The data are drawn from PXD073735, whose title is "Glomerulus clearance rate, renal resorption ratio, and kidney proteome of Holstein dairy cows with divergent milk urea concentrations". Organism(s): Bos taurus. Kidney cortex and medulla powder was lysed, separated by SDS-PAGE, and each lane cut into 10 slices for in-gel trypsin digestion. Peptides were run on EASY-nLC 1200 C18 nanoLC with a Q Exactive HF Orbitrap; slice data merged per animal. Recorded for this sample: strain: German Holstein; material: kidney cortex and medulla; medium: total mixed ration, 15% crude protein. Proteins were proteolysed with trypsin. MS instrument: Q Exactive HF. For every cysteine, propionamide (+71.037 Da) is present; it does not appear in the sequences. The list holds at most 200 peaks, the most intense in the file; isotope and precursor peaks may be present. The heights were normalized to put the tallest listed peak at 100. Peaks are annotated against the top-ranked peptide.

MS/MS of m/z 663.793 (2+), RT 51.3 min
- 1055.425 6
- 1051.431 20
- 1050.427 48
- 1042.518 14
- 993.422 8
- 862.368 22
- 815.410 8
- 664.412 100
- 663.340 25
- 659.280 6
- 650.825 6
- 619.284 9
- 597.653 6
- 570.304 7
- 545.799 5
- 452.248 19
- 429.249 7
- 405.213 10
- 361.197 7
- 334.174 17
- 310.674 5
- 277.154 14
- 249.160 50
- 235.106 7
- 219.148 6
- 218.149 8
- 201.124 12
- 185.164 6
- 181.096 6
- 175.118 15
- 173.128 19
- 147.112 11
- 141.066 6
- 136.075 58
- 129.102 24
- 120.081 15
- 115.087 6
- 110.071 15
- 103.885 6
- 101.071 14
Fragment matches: 136.075 imm Y, 175.118 y(1), 249.160 a(2), 277.154 b(2), 334.174 b(3), 361.197 y(2), 619.284 y(4), 862.368 y(6), 1050.427 y(8), 1051.431 y(8)+i
Likeliest peptide: LYGMNEEEWR - 0.99
PTMs: none
Explained intensity: 40%
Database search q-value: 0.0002